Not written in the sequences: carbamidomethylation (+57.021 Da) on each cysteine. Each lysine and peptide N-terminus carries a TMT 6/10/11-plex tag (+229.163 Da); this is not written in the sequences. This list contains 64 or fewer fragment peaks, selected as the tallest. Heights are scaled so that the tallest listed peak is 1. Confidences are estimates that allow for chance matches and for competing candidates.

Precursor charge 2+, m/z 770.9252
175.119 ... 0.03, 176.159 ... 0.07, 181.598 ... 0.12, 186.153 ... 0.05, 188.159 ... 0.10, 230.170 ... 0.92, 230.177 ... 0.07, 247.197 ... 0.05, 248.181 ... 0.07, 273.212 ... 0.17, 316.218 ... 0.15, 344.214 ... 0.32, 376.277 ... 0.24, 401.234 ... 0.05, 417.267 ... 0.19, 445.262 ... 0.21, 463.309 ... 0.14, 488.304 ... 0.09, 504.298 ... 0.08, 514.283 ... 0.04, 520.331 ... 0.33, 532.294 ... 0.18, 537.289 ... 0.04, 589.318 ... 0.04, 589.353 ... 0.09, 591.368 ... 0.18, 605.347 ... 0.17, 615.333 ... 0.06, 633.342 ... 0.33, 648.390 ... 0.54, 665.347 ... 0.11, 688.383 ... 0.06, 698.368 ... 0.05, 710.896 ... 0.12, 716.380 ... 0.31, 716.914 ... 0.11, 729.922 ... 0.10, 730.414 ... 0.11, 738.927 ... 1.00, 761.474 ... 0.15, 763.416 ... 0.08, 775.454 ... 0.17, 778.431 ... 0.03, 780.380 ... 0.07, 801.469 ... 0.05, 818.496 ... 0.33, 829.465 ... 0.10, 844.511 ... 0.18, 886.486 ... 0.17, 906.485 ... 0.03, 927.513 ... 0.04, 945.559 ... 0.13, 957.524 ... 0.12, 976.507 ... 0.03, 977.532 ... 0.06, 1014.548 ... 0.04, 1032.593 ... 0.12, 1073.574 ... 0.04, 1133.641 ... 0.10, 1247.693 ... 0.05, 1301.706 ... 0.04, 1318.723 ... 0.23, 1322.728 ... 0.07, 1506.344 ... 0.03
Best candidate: NTSTM[+15.9949]IGAGSK
Probability correct: 0.99
PTMs: oxidation on M5
Error: +1.7 ppm
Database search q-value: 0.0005
Observed mass: 1539.836 Da
Annotated peaks:
175.119 ... 0.03 <none>, 176.159 ... 0.07 <none>, 181.598 ... 0.12 <none>, 186.153 ... 0.05 <none>, 188.159 ... 0.10 <none>, 230.170 ... 0.92 <tag ion>, 230.177 ... 0.07 <none>, 247.197 ... 0.05 <none>, 248.181 ... 0.07 <none>, 273.212 ... 0.17 <none>, 316.218 ... 0.15 <a1>, 344.214 ... 0.32 <b1>, 376.277 ... 0.24 <y1>, 401.234 ... 0.05 <none>, 417.267 ... 0.19 <a2>, 445.262 ... 0.21 <b2>, 463.309 ... 0.14 <y2>, 488.304 ... 0.09 <none>, 504.298 ... 0.08 <a3>, 514.283 ... 0.04 <b3-H2O>, 520.331 ... 0.33 <y3>, 532.294 ... 0.18 <b3>, 537.289 ... 0.04 <none>, 589.318 ... 0.04 <none>, 589.353 ... 0.09 <none>, 591.368 ... 0.18 <y4>, 605.347 ... 0.17 <a4>, 615.333 ... 0.06 <b4-H2O>, 633.342 ... 0.33 <b4>, 648.390 ... 0.54 <y5>, 665.347 ... 0.11 <none>, 688.383 ... 0.06 <none>, 698.368 ... 0.05 <none>, 710.896 ... 0.12 <none>, 716.380 ... 0.31 <b5-CH4SO>, 716.914 ... 0.11 <none>, 729.922 ... 0.10 <none>, 730.414 ... 0.11 <none>, 738.927 ... 1.00 <parent-CH4SO++>, 761.474 ... 0.15 <y6>, 763.416 ... 0.08 <none>, 775.454 ... 0.17 <none>, 778.431 ... 0.03 <none>, 780.380 ... 0.07 <b5>, 801.469 ... 0.05 <none>, 818.496 ... 0.33 <none>, 829.465 ... 0.10 <b6-CH4SO>, 844.511 ... 0.18 <y7-CH4SO>, 886.486 ... 0.17 <b7-CH4SO>, 906.485 ... 0.03 <none>, 927.513 ... 0.04 <none>, 945.559 ... 0.13 <y8-CH4SO>, 957.524 ... 0.12 <b8-CH4SO>, 976.507 ... 0.03 <none>, 977.532 ... 0.06 <none>, 1014.548 ... 0.04 <b9-CH4SO>, 1032.593 ... 0.12 <y9-CH4SO>, 1073.574 ... 0.04 <none>, 1133.641 ... 0.10 <y10-CH4SO>, 1247.693 ... 0.05 <none>, 1301.706 ... 0.04 <none>, 1318.723 ... 0.23 <none>, 1322.728 ... 0.07 <none>, 1506.344 ... 0.03 <none>

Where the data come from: The origin of the sample is Rattus norvegicus. Peptides were produced with trypsin as the protease. Spectra were recorded on Orbitrap Fusion using HCD fragmentation.